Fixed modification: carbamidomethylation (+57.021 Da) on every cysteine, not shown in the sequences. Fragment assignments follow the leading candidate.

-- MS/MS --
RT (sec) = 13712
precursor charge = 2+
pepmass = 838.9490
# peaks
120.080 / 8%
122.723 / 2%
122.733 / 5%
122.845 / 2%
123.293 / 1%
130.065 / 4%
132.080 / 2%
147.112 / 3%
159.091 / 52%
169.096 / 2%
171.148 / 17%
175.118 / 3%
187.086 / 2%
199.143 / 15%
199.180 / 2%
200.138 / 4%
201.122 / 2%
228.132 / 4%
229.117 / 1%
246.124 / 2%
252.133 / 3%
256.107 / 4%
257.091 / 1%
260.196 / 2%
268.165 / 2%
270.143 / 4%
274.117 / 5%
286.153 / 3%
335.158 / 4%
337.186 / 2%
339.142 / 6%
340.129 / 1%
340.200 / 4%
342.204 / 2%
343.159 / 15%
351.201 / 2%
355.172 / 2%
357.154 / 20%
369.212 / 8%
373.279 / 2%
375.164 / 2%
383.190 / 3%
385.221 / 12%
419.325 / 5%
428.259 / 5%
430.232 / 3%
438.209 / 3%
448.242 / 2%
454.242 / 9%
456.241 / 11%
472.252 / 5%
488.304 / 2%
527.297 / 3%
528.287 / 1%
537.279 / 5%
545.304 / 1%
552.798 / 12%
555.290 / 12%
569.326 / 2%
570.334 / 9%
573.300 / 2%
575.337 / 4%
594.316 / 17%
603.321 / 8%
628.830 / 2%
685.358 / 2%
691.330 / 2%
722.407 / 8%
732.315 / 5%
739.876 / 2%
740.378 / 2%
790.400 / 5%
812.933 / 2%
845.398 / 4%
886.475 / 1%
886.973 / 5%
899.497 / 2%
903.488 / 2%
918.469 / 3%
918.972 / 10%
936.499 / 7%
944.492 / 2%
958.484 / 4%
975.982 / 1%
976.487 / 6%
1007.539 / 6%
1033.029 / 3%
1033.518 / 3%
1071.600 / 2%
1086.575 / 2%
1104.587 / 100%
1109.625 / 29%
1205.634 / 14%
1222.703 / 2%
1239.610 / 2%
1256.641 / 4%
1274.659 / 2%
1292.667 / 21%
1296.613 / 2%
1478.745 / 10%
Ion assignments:
y(1) 147.112
y(2) 260.196
y(3) 373.279
y(4) 488.304
y(5) 575.337
y(6) 722.407
y(8) 936.499
y(9) 1007.539
y(10) 1104.587
y(10) 2+ 552.798
y(11) 1205.634
y(11) 2+ 603.321
y(12) 1292.667
y(13) 1478.745
y(13) 2+ 739.876
b(2) 199.143
b(3) 385.221
b(4) 472.252
b(5) 573.300
y(10)-H2O 1086.575
y(11)-H2O 2+ 594.316
y(12)-H2O 1274.659
b(4)-H2O 454.242
b(5)-H2O 555.290
a(2) 171.148
a(5) 545.304
internal PA 169.096
internal DL-CO 201.122
internal DL 229.117
internal WS-CO 246.124
internal TPA-H2O 252.133
internal WS-H2O 256.107
internal PAV 268.165
internal TPA 270.143
internal WS 274.117
internal VW 286.153
internal WST-H2O 357.154
internal TPAV 369.212
internal WST 375.164
internal PAVD 383.190
F immonium 120.080
W immonium 159.091
y(13) 2+ M+1 740.378
Possible identities: {"VVWSTPAVDFSDLLK": 0.99}
Modified residues: none; Precursor error: +0.8 ppm; Intensity explained: 65%; Cleavages seen: 12 of 14; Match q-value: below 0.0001; Residues whose order the peaks leave open: V8-D9

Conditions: Proteins were subjected to digestion with trypsin. Instrument: Q Exactive, HCD.